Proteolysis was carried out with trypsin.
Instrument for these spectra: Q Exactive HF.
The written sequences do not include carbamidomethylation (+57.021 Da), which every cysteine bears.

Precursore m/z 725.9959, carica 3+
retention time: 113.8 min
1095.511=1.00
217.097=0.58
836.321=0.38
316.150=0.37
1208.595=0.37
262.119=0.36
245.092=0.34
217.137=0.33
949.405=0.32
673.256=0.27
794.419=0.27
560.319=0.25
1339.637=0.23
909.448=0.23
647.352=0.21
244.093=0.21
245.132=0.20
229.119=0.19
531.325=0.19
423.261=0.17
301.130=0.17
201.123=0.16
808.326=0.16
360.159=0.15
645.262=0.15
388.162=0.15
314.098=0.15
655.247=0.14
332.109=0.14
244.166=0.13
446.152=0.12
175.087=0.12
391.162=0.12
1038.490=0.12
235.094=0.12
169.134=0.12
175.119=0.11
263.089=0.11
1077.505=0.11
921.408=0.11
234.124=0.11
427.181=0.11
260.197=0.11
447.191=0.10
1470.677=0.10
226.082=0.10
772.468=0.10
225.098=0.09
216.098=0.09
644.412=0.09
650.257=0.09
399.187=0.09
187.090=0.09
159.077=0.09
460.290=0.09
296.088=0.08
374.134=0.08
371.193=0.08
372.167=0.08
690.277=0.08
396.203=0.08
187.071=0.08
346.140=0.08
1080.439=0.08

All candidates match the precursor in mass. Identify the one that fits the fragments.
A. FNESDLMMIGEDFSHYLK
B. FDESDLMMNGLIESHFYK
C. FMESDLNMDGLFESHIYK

The answer is A.

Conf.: 0.99
Annotated peaks: 234.12 -> a2, 245.09 -> b2-NH3, 260.20 -> y2, 262.12 -> b2, 314.10 -> internal-ESD-H2O, 316.15 -> internal-SDL, 332.11 -> internal-ESD, 360.16 -> internal-DLM, 372.17 -> internal-FSH, 374.13 -> b3-NH3, 388.16 -> internal-SHY, 391.16 -> b3, 423.26 -> y3, 446.15 -> internal-NESD, 447.19 -> internal-SDLM, 560.32 -> y4, 647.35 -> y5, 794.42 -> y6, 909.45 -> y7, 1038.49 -> y8, 1077.51 -> y9-H2O, 1095.51 -> y9, 1208.60 -> y10, 1339.64 -> y11, 1470.68 -> y12